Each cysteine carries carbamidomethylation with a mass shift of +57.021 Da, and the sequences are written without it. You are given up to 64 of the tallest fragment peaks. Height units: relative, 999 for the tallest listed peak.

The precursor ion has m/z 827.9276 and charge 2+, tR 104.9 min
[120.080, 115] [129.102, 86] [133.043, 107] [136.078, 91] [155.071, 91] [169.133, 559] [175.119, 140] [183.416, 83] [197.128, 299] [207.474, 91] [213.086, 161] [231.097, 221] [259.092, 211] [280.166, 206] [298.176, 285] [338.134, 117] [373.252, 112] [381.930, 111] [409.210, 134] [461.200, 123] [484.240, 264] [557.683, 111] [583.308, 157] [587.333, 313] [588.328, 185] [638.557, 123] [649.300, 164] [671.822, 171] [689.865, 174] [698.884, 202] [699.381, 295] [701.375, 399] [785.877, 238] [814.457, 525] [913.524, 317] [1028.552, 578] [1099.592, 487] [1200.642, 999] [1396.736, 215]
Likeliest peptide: EEPVTADVINPMALR (very strong, 99%)
Modified residues: none
Chemical formula: C71H119N19O24S
Calculated monoisotopic mass: 1653.8396 Da
Matched intensity: 71%
Bond coverage: 9 of 14
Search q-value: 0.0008
Observed mass: 1653.841 Da
Residues the ladder does not order: P3-V4, P11-L14
Marked peaks:
1200.642,y11
1028.552,y9
169.133,int. PV-CO
814.457,y7
1099.592,y10
701.375,y6
913.524,y8
587.333,y5
197.128,int. PV
699.381,y13++ isotope
298.176,int. PVT
484.240,int. PVTAD
231.097,a2
259.092,b2
280.166,int. PVT-H2O
698.884,y13++
583.308,int. PVTADV
175.119,y1
338.134,b3-H2O

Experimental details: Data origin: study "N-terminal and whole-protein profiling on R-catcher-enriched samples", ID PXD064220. In terms of species, the sample is from Homo sapiens. Conditions of this sample: material: cell line lysate, R-catcher-enriched proteins; treatment: R-catcher pull-down (N-terminal arginylation binder); extract: whole-protein tryptic digest, high-pH RPLC fractionated; fraction: high-pH fraction 02. Peptides were produced with trypsin as the protease. Acquisition: HCD on Q Exactive.